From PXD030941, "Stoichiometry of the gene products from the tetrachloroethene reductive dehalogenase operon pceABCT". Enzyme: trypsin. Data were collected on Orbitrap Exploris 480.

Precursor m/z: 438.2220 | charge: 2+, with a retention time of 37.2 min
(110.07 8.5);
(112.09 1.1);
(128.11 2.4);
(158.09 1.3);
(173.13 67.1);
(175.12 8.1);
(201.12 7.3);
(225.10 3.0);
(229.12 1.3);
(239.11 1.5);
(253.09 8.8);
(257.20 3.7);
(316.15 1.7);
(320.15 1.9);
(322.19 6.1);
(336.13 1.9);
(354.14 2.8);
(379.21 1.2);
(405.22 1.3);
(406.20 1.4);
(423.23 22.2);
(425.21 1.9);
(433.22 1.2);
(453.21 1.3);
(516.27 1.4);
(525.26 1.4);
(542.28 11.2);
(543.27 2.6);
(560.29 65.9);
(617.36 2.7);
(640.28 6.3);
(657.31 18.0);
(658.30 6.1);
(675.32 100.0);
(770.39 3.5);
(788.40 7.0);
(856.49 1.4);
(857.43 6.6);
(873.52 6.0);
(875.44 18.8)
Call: SIDHTFR
Conf.: firm
Chemical formula: C38H58N12O12
Mass error: -0.3 ppm
Cleavages seen: 6 of 6
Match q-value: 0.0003
Measured neutral mass: 874.429 Da
Peak annotations:
(110.07 8.5) (imm H);
(112.09 1.1) (imm R-NH3);
(128.11 2.4) (?);
(158.09 1.3) (y1-NH3);
(173.13 67.1) (a2);
(175.12 8.1) (y1);
(201.12 7.3) (b2);
(225.10 3.0) (int DH-CO);
(229.12 1.3) (int ID);
(239.11 1.5) (int HT);
(253.09 8.8) (int DH);
(257.20 3.7) (?);
(316.15 1.7) (b3);
(320.15 1.9) (?);
(322.19 6.1) (y2);
(336.13 1.9) (int DHT-H2O);
(354.14 2.8) (int DHT);
(379.21 1.2) (?);
(405.22 1.3) (y3-H2O);
(406.20 1.4) (y3-NH3);
(423.23 22.2) (y3);
(425.21 1.9) (a4);
(433.22 1.2) (?);
(453.21 1.3) (b4);
(516.27 1.4) (?);
(525.26 1.4) (?);
(542.28 11.2) (y4-H2O);
(543.27 2.6) (y4-NH3);
(560.29 65.9) (y4);
(617.36 2.7) (?);
(640.28 6.3) (?);
(657.31 18.0) (y5-H2O);
(658.30 6.1) (y5-NH3);
(675.32 100.0) (y5);
(770.39 3.5) (y6-H2O);
(788.40 7.0) (y6);
(856.49 1.4) (?);
(857.43 6.6) (?);
(873.52 6.0) (?);
(875.44 18.8) (prec)